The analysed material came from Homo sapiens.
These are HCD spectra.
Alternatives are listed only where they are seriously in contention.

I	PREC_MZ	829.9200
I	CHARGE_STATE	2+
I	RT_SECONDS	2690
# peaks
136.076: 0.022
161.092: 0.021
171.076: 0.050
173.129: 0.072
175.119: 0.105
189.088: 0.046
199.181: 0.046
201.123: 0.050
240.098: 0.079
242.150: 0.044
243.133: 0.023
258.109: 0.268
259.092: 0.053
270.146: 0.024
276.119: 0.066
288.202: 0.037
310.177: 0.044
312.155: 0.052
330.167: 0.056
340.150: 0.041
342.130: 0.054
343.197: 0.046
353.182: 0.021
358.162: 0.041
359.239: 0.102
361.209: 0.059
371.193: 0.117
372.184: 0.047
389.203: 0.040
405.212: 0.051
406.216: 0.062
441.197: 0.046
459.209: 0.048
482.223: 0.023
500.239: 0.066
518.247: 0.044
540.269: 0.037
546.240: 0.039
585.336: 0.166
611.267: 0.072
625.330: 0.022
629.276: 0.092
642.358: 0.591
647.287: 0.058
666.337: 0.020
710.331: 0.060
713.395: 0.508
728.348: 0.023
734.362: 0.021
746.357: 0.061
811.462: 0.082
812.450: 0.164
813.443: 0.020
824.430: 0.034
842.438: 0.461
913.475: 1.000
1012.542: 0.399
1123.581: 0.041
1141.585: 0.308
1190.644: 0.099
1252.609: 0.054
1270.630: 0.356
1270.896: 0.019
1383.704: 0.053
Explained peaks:
ion	m/z
y1	175.119
y2	288.202
y3	359.239
y5	585.336
y6	642.358
y7	713.395
y8	842.438
y9	913.475
y10	1012.542
y11	1141.585
y12	1270.630
y13	1383.704
b2	189.088
b3	276.119
b4	389.203
b5	518.247
b6	647.287
b7	746.357
y6-NH3	625.330
y8-H2O	824.430
y11-H2O	1123.581
y12-H2O	1252.609
b2-H2O	171.076
b3-H2O	258.109
b4-H2O	371.193
b5-H2O	500.239
b6-H2O	629.276
b7-H2O	728.348
a2	161.092
a4	361.209
internal SI-CO	173.129
internal SI	201.123
internal IE	243.133
internal EE	259.092
internal SIE-H2O	312.155
internal SIE	330.167
internal EEV-H2O	340.150
internal EEV	358.162
internal SIEE	459.209
Hits: {"TSSIEEVAEAGPEALR": "99%"}
PTMs: none
Molecular formula: C69H115N19O28
Error: +5.8 ppm
Matched intensity: 82%
From protein: 2-Hydroxyacid oxidase 1 (HAO1, Q9UJM8)
Residues: 112-127
Residues whose order the peaks leave open: T1-S2, P12-E13